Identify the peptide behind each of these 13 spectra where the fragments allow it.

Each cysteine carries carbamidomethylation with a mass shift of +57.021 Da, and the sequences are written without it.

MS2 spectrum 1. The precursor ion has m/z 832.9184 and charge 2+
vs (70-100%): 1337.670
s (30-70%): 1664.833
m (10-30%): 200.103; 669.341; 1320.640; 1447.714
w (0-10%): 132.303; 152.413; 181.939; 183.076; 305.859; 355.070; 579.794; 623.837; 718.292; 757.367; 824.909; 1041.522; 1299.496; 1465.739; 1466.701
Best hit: AQQPAQQRPGPNNMK
Probability: 90%
Bond coverage: 4 of 14 | Precursor neutral mass: 1663.822 Da
Explained peaks:
m/z 183.08: b2-17
m/z 200.10: b2
m/z 669.34: y12(2+)
m/z 757.37: y7
m/z 1041.52: y9
m/z 1320.64: y12-17
m/z 1337.67: y12
m/z 1465.74: y13
m/z 1664.83: precursor

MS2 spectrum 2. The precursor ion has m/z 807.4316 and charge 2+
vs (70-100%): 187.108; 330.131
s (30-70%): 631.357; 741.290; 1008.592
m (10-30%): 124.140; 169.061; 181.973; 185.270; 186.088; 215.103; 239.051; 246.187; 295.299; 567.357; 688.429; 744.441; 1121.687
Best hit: DVDVLDNVLPM[+15.9949]VLR
Probability: 90%
Bond coverage: 4 of 13 | Precursor neutral mass: 1612.849 Da
Explained peaks:
m/z 187.11: a2
m/z 215.10: b2
m/z 330.13: b3
m/z 631.36: y5
m/z 744.44: y6

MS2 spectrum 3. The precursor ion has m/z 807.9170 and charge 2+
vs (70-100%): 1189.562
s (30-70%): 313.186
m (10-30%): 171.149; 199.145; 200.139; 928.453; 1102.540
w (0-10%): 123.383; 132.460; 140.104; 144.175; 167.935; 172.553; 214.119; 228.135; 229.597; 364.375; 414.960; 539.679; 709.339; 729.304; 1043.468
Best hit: VVNISSSCGHLSNLK
Probability: 90%
Bond coverage: 5 of 14 | Precursor neutral mass: 1613.819 Da
Explained peaks:
m/z 171.15: a2
m/z 199.15: b2
m/z 200.14: NI-28 internal
m/z 214.12: VN internal
m/z 228.14: NI internal
m/z 313.19: b3
m/z 928.45: y8
m/z 1102.54: y10
m/z 1189.56: y11

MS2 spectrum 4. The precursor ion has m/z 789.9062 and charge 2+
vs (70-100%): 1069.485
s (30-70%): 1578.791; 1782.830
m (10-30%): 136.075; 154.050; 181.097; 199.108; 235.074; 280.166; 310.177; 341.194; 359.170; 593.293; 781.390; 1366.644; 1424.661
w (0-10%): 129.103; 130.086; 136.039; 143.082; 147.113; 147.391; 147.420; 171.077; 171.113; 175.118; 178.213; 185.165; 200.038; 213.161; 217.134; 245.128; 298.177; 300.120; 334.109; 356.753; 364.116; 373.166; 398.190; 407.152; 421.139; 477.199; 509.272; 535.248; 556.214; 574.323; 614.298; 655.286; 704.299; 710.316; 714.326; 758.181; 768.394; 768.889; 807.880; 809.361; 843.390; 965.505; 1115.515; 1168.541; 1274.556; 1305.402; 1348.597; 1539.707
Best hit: VIPTVPYTDPDYAK
Probability: 90%
Bond coverage: 6 of 13 | Precursor neutral mass: 1577.798 Da
Explained peaks:
m/z 129.10: y1-18
m/z 130.09: y1-17
m/z 136.08: imm Y
m/z 147.11: y1
m/z 185.17: a2
m/z 213.16: b2
m/z 280.17: PTV-18 internal
m/z 298.18: PTV internal
m/z 477.20: PYTD internal
m/z 535.25: y9(2+)
m/z 593.29: y5
m/z 781.39: precursor-17(2+)
m/z 809.36: y7
m/z 1069.49: y9
m/z 1168.54: y10
m/z 1366.64: y12

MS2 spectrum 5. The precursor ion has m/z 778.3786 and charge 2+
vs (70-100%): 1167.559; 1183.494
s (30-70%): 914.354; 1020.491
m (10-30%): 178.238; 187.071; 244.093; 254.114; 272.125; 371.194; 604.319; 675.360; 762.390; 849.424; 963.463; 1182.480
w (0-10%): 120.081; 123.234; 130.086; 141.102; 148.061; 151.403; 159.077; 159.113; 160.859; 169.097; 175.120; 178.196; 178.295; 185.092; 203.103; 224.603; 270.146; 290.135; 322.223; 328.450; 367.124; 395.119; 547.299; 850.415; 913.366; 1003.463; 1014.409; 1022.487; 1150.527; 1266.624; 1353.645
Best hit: TTSVFGNSSAGPQFR
Probability: 99%
Bond coverage: 11 of 14 | Precursor neutral mass: 1554.743 Da
Explained peaks:
m/z 120.08: imm F
m/z 159.08: SA internal
m/z 175.12: y1
m/z 185.09: b2-18
m/z 203.10: b2
m/z 272.13: b3-18
m/z 290.14: b3
m/z 371.19: b4-18
m/z 547.30: y4
m/z 604.32: y5
m/z 675.36: y6
m/z 762.39: y7
m/z 849.42: y8
m/z 963.46: y9
m/z 1003.46: y10-17
m/z 1020.49: y10
m/z 1150.53: y11-17
m/z 1167.56: y11
m/z 1266.62: y12
m/z 1353.65: y13

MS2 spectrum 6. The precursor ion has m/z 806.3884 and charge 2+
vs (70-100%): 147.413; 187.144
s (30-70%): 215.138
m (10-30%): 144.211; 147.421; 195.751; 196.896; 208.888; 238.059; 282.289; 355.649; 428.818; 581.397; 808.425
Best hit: TLAEM[+15.9949]NQQYEQLK
Probability: 60%
Precursor neutral mass: 1610.762 Da
Explained peaks:
m/z 187.14: a2
m/z 215.14: b2
m/z 808.43: y6

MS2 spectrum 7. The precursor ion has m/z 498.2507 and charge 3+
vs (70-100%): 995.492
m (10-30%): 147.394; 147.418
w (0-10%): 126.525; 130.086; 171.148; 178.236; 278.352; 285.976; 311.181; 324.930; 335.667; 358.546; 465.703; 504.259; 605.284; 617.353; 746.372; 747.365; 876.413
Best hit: RM[+15.9949]SLIEEEGEKR
Probability: 90%
Bond coverage: 3 of 11 | Precursor neutral mass: 1491.730 Da
Explained peaks:
m/z 504.26: b4
m/z 617.35: b5
m/z 746.37: b6
m/z 747.37: y6
m/z 876.41: y7

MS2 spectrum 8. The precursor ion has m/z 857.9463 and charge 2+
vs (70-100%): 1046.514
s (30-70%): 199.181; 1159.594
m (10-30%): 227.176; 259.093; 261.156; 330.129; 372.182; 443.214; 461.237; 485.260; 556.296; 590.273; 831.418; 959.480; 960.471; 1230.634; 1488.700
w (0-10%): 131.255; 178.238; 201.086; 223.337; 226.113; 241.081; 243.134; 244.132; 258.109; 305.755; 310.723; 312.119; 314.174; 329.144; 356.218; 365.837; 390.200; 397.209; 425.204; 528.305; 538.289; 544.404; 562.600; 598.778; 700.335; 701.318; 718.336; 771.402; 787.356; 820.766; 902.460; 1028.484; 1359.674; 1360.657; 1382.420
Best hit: IIEEAISGALQEAENK
Probability: 99%
Bond coverage: 13 of 15 | Precursor neutral mass: 1713.878 Da
Explained peaks:
m/z 199.18: a2
m/z 201.09: EA internal
m/z 227.18: b2
m/z 241.08: EE-18 internal
m/z 243.13: IE internal
m/z 244.13: y2-17
m/z 258.11: QE internal
m/z 259.09: EE internal
m/z 261.16: y2
m/z 312.12: EEA-18 internal
m/z 329.14: QEA internal
m/z 330.13: EEA internal
m/z 356.22: b3
m/z 372.18: y3-18
m/z 390.20: y3
m/z 443.21: y8-17(2+)
m/z 461.24: y4
m/z 485.26: b4
m/z 528.31: a5
m/z 538.29: b5-18
m/z 556.30: b5
m/z 590.27: y5
m/z 700.34: y6-18
m/z 701.32: y6-17
m/z 718.34: y6
m/z 831.42: y7
m/z 902.46: y8
m/z 959.48: y9
m/z 1046.51: y10
m/z 1159.59: y11
m/z 1230.63: y12
m/z 1359.67: y13
m/z 1488.70: y14

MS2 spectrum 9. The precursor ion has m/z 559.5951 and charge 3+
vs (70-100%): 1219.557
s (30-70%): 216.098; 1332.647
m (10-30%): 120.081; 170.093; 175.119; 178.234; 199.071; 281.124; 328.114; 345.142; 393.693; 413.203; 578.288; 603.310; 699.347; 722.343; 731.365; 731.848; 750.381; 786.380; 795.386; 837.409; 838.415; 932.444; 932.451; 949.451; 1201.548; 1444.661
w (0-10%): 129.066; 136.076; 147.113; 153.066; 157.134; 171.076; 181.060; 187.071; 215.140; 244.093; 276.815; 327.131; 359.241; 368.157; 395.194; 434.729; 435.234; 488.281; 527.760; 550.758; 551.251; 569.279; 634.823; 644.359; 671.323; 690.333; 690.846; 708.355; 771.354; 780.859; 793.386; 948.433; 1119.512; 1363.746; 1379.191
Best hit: TNELTGEHSCIM[+15.9949]LR
Probability: 99%
Bond coverage: 7 of 13 | Precursor neutral mass: 1675.763 Da
Explained peaks:
m/z 175.12: y1
m/z 187.07: GE internal
m/z 199.07: b2-17
m/z 215.14: LT internal
m/z 216.10: b2
m/z 244.09: NE internal
m/z 327.13: b3-18
m/z 328.11: b3-17
m/z 345.14: b3
m/z 550.76: y9-18(2+)
m/z 551.25: y9-17(2+)
m/z 644.36: y5-64
m/z 708.36: y5
m/z 722.34: y12-18(2+)
m/z 795.39: y6
m/z 932.44: y7
m/z 1201.55: y10-18
m/z 1219.56: y10
m/z 1332.65: y11
m/z 1444.66: y12-17

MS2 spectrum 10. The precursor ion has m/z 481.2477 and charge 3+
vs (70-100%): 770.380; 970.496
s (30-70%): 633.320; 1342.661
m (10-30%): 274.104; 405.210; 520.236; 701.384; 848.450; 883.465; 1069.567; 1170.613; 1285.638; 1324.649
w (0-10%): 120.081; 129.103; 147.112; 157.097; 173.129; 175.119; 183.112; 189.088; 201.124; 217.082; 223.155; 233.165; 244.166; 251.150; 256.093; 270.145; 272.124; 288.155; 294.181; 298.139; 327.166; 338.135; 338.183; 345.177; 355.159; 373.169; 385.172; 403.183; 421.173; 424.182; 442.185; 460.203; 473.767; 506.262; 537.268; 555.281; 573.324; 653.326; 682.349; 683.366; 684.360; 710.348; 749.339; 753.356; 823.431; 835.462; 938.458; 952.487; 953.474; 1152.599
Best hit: VGDTVSLHIDTER
Probability: 99%
Bond coverage: 11 of 12 | Precursor neutral mass: 1440.721 Da
Explained peaks:
m/z 129.10: a2
m/z 157.10: b2
m/z 173.13: TV-28 internal
m/z 175.12: y1
m/z 183.11: TV-18 internal
m/z 189.09: DT-28 internal
m/z 201.12: TV internal
m/z 217.08: DT internal
m/z 223.16: LH-28 internal
m/z 251.15: LH internal
m/z 256.09: GDT-18 internal
m/z 270.15: TVS-18 internal
m/z 272.12: b3
m/z 274.10: GDT internal
m/z 288.16: TVS internal
m/z 338.18: SLH internal
m/z 345.18: a4
m/z 355.16: b4-18
m/z 373.17: b4
m/z 403.18: DTVS internal
m/z 405.21: y3
m/z 520.24: y4
m/z 633.32: y5
m/z 753.36: y6-17
m/z 770.38: y6
m/z 883.47: y7
m/z 952.49: y8-18
m/z 953.47: y8-17
m/z 970.50: y8
m/z 1069.57: y9
m/z 1152.60: y10-18
m/z 1170.61: y10
m/z 1285.64: y11
m/z 1324.65: y12-18
m/z 1342.66: y12

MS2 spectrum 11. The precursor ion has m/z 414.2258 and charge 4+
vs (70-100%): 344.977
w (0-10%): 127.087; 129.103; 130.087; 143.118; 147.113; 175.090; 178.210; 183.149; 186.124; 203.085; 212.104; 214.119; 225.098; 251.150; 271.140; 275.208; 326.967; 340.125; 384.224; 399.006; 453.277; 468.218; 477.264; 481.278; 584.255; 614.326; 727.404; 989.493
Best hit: NVGLPIAMMLHSDKK
Probability: 99%
Bond coverage: 10 of 14 | Precursor neutral mass: 1652.874 Da
Explained peaks:
m/z 129.10: y1-18
m/z 130.09: y1-17
m/z 147.11: y1
m/z 186.12: a2
m/z 214.12: b2
m/z 271.14: b3
m/z 275.21: y2
m/z 340.13: HSD internal
m/z 384.22: b4
m/z 468.22: HSDK internal
m/z 477.26: y4
m/z 481.28: b5
m/z 614.33: y5
m/z 727.40: y6
m/z 989.49: y8

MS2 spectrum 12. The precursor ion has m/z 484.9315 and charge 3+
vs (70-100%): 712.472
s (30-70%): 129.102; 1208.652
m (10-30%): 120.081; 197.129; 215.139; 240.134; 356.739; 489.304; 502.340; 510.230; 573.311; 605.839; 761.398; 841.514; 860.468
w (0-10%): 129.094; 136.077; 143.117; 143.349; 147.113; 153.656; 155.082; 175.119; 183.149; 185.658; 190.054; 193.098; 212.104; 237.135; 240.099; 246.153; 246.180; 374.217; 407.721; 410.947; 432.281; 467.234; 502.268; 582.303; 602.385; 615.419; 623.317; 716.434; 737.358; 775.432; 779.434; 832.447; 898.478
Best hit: VHSDALNNLGSVVK
Probability: 99%
Bond coverage: 9 of 13 | Precursor neutral mass: 1451.773 Da
Explained peaks:
m/z 129.10: y1-18
m/z 147.11: y1
m/z 237.14: b2
m/z 246.18: y2
m/z 432.28: y4
m/z 489.30: y5
m/z 510.23: b5
m/z 602.39: y6
m/z 623.32: b6
m/z 716.43: y7
m/z 737.36: b7

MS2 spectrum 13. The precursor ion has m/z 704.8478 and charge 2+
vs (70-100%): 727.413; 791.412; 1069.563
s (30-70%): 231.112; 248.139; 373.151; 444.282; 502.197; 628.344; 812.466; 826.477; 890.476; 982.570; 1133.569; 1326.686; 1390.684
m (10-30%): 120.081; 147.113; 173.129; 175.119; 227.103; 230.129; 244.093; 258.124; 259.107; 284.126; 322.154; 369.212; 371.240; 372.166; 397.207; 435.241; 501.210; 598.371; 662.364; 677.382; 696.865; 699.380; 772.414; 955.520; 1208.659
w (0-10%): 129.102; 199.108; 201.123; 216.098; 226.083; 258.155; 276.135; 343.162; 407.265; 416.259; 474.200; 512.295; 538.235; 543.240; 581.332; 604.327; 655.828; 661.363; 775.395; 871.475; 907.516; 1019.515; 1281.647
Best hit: QFNEVENIIM[+15.9949]R
Probability: 99%
Bond coverage: 8 of 10 | Precursor neutral mass: 1407.681 Da
Explained peaks:
m/z 120.08: imm F
m/z 175.12: y1
m/z 248.14: a2
m/z 258.12: b2-18
m/z 258.16: y2-64
m/z 259.11: b2-17
m/z 276.14: b2
m/z 322.15: y2
m/z 343.16: NEV internal
m/z 371.24: y3-64
m/z 372.17: b3-18
m/z 373.15: b3-17
m/z 435.24: y3
m/z 501.21: b4-18
m/z 502.20: b4-17
m/z 598.37: y5-64
m/z 662.36: y5
m/z 727.41: y6-64
m/z 791.41: y6
m/z 826.48: y7-64
m/z 890.48: y7
m/z 955.52: y8-64
m/z 1019.52: y8
m/z 1069.56: y9-64
m/z 1133.57: y9

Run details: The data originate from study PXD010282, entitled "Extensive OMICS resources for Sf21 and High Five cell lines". Organisms in this study: Spodoptera frugiperda and Trichoplusia ni. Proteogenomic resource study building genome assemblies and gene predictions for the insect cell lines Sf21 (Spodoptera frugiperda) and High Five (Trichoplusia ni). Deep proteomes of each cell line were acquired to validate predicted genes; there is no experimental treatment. Protein cleavage by trypsin. The software merged each recognised isotope cluster into one peak at charge 1.